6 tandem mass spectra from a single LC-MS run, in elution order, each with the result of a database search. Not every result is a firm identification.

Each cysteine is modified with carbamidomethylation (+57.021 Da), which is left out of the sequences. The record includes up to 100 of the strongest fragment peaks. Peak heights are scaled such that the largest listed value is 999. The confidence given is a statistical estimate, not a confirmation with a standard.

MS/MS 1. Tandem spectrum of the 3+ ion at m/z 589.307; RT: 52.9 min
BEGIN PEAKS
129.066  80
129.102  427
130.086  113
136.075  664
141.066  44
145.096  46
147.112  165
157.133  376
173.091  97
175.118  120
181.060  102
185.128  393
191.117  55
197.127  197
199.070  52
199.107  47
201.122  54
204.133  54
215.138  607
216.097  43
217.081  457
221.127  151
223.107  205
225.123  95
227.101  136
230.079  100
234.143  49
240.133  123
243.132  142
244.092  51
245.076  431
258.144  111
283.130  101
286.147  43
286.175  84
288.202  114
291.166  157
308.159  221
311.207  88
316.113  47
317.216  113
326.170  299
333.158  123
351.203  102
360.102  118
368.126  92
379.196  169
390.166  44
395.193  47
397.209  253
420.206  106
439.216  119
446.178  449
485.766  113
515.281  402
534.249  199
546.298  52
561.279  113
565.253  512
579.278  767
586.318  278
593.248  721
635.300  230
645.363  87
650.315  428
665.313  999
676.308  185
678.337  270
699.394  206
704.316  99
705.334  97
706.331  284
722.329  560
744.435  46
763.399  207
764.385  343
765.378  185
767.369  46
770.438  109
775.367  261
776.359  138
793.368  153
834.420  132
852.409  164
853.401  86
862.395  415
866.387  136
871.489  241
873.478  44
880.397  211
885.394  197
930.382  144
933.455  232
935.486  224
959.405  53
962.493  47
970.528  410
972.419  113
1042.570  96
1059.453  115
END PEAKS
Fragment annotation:
mz,ion
129.102,a2
136.075,Imm-Y
175.118,y1
240.133,b3-H2O
258.144,b3
286.147,y2-H2O
485.766,y8 2+
546.298,y4
645.363,y5
744.435,y6
873.478,y7
970.528,y8
Assignment: VGTVGYM[Oxidation]APEVVKNER via the M+1 peak (0.80); alternatively none of these (0.20)

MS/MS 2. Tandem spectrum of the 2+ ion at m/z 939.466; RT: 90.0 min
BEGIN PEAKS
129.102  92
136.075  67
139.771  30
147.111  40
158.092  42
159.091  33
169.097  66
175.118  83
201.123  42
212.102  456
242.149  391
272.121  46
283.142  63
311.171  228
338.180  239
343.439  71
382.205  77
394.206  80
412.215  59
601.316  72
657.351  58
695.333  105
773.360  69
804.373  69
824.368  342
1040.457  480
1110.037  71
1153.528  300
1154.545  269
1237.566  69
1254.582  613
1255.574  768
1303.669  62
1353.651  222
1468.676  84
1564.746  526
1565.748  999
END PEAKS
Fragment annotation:
mz,ion
136.075,Imm-Y
158.092,y1-NH3
169.097,AP internal
175.118,y1
201.123,VT internal
212.102,PN internal
242.149,b3
283.142,APN internal
311.171,PNV internal
338.180,y2
382.205,APNV internal
412.215,PNVT internal
695.333,y5
824.368,y6
1040.457,y8
1153.528,y9
1237.566,y10-NH3
1254.582,y10
1353.651,y11
1564.746,y13
1565.748,y13 M+1
Assignment: AGIAPNVTLTDEEVEYR via the M+1 peak (0.80); alternatively AGIAPN[Deamidated]VTLTDEEVEYR (0.20)
Species: Mytilus edulis

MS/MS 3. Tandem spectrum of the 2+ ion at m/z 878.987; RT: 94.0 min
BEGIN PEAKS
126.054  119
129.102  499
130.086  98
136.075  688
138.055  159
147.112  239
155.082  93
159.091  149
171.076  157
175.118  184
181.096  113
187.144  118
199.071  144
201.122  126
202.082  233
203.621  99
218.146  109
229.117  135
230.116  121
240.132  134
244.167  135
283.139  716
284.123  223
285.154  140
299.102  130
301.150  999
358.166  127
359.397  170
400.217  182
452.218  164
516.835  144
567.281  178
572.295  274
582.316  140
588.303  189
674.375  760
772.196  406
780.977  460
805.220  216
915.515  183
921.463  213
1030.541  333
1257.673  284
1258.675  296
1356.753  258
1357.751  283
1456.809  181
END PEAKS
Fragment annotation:
mz,ion
129.102,y1-H2O
130.086,y1-NH3
147.112,y1
202.082,b2
283.139,b3-H2O
284.123,b3-NH3
301.150,b3
400.217,b4
674.375,y6
915.515,y8
1030.541,y9
1257.673,y11
1258.675,y11 M+1
1356.753,y12
1357.751,y12 M+1
Assignment: NSVVVNLDQIGQTQLK via the M+1 peak (0.99)
Theoretical neutral mass: 1754.9527 Da | Backbone bonds with an ion: 8 of 15

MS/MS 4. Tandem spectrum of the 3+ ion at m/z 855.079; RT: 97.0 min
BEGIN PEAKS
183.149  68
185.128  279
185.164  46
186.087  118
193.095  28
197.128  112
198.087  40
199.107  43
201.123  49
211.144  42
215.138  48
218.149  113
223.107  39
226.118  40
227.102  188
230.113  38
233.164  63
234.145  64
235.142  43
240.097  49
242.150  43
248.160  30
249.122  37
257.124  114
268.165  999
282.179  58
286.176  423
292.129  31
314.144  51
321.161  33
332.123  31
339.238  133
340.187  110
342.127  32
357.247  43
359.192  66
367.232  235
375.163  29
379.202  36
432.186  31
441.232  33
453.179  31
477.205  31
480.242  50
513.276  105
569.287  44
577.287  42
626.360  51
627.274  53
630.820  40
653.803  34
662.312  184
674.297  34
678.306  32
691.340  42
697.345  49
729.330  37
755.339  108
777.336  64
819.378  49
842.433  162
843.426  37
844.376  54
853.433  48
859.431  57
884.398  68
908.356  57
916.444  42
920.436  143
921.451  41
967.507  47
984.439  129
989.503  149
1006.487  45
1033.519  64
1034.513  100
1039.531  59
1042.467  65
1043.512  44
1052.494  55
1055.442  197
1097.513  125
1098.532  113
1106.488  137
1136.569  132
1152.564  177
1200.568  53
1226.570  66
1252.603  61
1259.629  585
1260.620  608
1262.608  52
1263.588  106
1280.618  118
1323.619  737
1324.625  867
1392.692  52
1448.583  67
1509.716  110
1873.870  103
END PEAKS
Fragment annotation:
mz,ion
186.087,b2
240.097,b3-NH3
248.160,y2
257.124,b3
314.144,b4
359.192,y3-NH3
477.205,b5
513.276,y4
626.360,y5
842.433,y7
921.451,b9-H2O
989.503,y8
1034.513,y17-H2O 2+
1043.512,y17 2+
1152.564,y9
1262.608,y10-H2O
1263.588,y10-NH3
1280.618,y10
1509.716,y12
1873.870,y15
Assignment: NAAGYVISYNTQQYFTDLHQTK via the M+1 peak (0.99)
Theoretical neutral mass: 2561.2187 Da | Backbone bonds with an ion: 13 of 21

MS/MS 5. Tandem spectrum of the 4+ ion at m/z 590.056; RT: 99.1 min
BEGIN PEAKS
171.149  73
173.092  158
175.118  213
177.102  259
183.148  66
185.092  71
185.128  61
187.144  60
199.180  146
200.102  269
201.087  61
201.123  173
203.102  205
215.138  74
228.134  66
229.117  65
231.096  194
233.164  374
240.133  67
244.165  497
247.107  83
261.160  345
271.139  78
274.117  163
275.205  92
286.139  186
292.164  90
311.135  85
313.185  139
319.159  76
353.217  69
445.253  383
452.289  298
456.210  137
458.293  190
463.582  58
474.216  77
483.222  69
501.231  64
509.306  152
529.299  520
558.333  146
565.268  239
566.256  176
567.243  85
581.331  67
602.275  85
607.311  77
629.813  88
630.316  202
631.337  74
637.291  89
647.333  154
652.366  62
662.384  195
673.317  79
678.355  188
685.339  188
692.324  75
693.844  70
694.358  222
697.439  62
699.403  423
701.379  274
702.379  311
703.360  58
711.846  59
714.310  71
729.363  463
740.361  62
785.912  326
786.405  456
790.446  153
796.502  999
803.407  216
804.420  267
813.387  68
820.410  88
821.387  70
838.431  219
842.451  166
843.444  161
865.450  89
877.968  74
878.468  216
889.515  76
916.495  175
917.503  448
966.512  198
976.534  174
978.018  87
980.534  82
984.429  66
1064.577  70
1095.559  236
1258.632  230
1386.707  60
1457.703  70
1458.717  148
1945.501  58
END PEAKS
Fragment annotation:
mz,ion
173.092,b2
271.139,AQA internal
275.205,y2
313.185,QAI internal
456.210,b5-H2O
474.216,b5
509.306,y4
602.275,b6
629.813,y10 2+
630.316,y10 2+ M+1
673.317,b7
685.339,y11-NH3 2+
693.844,y11 2+
729.363,y12 2+
785.912,y13 2+
786.405,b8
820.410,y7-H2O
838.431,y7
842.451,y14 2+
877.968,y15 2+
878.468,y15 2+ M+1
966.512,y8
1095.559,y9
1258.632,y10
1386.707,y11
1457.703,y12
1458.717,y12 M+1
Assignment: ATTEAQAIIAQYEKEAEAYKK via the M+1 peak (0.99)
Theoretical neutral mass: 2355.1958 Da | Backbone bonds with an ion: 13 of 20 | Species: Mytilus edulis

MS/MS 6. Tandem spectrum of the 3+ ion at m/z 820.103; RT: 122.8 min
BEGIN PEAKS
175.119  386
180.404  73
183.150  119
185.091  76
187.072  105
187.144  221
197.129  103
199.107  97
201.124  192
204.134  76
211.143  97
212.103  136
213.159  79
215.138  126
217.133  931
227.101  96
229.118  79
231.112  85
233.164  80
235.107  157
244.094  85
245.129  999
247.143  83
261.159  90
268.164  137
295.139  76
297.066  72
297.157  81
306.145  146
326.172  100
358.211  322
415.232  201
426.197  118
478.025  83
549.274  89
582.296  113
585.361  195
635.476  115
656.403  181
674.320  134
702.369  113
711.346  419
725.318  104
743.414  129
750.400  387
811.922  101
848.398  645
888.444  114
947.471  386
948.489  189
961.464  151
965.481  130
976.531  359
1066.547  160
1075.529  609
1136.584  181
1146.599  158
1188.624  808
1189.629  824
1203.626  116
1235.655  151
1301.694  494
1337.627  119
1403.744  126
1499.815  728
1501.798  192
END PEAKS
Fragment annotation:
mz,ion
175.119,y1
268.164,b3
358.211,LPF internal
415.232,b4
711.346,y5
750.400,y12 2+
848.398,y6
947.471,y7
965.481,y16 2+
1075.529,y8
1301.694,y10
Assignment: GLPFIVGCNPTILQVHEMYIR via the M+1 peak (0.99)
Theoretical neutral mass: 2456.2708 Da | Backbone bonds with an ion: 10 of 20

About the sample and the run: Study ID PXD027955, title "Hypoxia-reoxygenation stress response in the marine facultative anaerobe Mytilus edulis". The biological material was derived from Mytilus edulis. Conditions of this sample: material: digestive gland mitochondria; extract: phosphoprotein enrichment; treatment: normoxic control. The enzyme used for digestion was trypsin. The spectra were recorded on Q Exactive.